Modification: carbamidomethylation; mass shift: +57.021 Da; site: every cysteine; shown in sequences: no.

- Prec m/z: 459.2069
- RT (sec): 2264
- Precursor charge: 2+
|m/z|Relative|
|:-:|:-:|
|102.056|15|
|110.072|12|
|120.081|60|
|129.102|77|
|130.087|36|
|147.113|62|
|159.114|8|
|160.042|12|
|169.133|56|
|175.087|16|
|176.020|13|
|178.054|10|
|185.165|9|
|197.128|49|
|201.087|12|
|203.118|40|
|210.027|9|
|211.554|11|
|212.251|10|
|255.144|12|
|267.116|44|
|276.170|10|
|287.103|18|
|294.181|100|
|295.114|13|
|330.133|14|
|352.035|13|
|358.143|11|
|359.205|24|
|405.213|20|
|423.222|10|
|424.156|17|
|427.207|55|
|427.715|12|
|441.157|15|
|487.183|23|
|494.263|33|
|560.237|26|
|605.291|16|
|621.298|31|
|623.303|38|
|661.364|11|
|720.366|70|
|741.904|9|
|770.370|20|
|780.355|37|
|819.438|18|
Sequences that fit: {"M(ox)FEAEFK": "secure"}
PTMs: oxidation on M1 | Share of listed intensity explained: 53% | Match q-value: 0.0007 | Neutral mass: 916.399 Da | Order taken from the database: none
Fragment matches:
294.181	y2
129.102	y1-H2O
147.113	y1
120.081	F immonium
427.207	prec-CH4SO++
267.116	a2
623.303	y5
130.087	y1-NH3
494.263	y4
560.237	b5-CH4SO
405.213	y3-H2O
770.370	y6
424.156	b3
605.291	y5-H2O
102.056	E immonium
295.114	b2
276.170	y2-H2O
423.222	y3

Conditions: Enzyme: trypsin. Note that the data were acquired on Q Exactive with HCD fragmentation.